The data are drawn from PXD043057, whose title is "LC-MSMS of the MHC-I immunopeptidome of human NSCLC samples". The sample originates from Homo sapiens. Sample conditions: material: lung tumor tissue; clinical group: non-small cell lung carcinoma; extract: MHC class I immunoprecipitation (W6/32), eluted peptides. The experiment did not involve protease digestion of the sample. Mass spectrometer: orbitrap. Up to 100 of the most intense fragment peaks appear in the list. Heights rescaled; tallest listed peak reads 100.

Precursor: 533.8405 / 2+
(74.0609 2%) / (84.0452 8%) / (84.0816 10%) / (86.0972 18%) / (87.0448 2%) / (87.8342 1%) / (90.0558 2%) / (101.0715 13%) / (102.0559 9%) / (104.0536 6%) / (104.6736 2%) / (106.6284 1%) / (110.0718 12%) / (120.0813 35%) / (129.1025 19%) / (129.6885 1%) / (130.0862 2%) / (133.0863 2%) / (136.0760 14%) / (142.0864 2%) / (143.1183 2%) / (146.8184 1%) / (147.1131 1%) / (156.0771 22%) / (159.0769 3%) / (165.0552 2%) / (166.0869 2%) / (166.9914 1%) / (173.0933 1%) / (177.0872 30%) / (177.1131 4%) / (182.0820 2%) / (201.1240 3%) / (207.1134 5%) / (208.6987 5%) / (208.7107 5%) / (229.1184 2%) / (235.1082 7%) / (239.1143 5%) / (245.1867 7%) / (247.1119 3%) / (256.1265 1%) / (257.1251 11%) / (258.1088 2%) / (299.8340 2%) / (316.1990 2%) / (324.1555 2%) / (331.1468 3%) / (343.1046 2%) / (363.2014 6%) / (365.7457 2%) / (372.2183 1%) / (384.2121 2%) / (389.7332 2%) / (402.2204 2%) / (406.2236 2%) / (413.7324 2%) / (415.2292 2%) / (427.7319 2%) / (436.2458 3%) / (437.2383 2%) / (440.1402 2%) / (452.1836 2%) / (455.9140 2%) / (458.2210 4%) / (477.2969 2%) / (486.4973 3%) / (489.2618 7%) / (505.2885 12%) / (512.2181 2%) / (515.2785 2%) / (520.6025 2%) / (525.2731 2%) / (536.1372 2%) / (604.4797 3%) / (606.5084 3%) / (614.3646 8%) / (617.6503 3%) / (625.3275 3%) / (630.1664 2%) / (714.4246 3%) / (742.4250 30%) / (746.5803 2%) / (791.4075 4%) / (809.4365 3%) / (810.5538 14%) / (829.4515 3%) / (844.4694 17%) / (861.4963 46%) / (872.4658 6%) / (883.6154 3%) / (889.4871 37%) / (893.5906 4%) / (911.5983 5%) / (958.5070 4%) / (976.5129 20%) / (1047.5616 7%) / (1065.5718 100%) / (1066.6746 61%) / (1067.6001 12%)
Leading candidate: KRTLVLVTH
Probability correct: 60%
Precursor neutral mass: 1065.666 Da
Peak labels: 74.0609: imm. T; 84.0816: imm. K-NH3; 86.0972: imm. L/I; 110.0718: imm. H; 156.0771: y1; 239.1143: y2-H2O; 257.1251: y2; 810.5538: b7; 893.5906: b8-H2O; 911.5983: b8; 1066.6746: parent